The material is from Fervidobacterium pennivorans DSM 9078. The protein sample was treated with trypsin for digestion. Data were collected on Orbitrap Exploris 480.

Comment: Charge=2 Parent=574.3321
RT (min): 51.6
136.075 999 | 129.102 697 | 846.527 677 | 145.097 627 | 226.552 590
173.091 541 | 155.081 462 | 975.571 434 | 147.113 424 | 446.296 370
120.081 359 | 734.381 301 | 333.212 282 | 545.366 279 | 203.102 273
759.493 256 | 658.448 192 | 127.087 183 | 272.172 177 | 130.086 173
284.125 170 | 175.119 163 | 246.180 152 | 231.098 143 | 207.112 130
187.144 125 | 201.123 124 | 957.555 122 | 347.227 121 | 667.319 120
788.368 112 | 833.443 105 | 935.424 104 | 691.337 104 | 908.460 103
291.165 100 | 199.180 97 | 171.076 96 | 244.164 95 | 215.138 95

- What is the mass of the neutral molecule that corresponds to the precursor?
  It is 1146.650 Da, since (m/z − 1.00728) × 2 gives that value.

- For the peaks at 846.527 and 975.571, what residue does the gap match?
  For a gap of 129.044, the match is glutamate (E), with residue mass 129.043.

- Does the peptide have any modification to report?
  No, none to report.

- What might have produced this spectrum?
  ATESTLVLSVK (confidence 0.99)

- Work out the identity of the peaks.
  129.102	y1-H2O
130.086	y1-NH3
145.097	a2
147.113	y1
155.081	b2-H2O
173.091	b2
187.144	int TL-CO
201.123	int LS
203.102	int TE-CO
215.138	int TL
231.098	int TE
246.180	y2
284.125	b3-H2O
333.212	y3
446.296	y4
545.366	y5
658.448	y6
759.493	y7
846.527	y8
957.555	y9-H2O
975.571	y9

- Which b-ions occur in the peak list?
  b2.

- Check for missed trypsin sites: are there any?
  The peptide contains none.

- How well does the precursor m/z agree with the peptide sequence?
  The m/z should be 574.3321 in theory, so the error is 0.0 ppm.